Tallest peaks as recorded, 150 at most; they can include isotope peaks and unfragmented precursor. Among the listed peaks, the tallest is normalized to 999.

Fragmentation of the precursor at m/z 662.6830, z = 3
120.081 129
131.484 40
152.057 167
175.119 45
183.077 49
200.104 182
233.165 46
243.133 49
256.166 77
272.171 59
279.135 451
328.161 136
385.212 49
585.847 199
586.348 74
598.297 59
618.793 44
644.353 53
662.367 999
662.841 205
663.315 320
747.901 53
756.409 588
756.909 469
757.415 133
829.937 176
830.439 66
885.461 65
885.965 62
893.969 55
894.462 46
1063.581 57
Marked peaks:
175.119,y(1) +R
272.171,y(2) +P
585.847,y(11)++
756.409,y(14)++ +PED
829.937,y(15)++ +F
893.969,y(16)++ +Q
200.104,b(2) +AQ
328.161,b(3) +Q
747.901,y(14)-NH3++
885.461,y(16)-NH3++
183.077,b(2)-NH3
120.081,imm F
586.348,y(11)++ M+1
756.909,y(14)++ M+1
757.415,y(14)++ M+2
830.439,y(15)++ M+1
885.965,y(16)-NH3++ M+1
Top hit: AQQFPEDAGPLAHPVRPR
Chance of being right: 0.90
Competing matches: none in contention
PTMs: none
Monoisotopic mass: 1985.0231 Da
Share of listed intensity explained: 49%
Cleavages seen: 6 of 17
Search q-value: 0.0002
Organism: Brucella abortus

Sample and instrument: This one is from Brucella abortus. Conditions of this sample: strain: 104-M; material: cells. The protease used was trypsin. Instrument used: Q Exactive.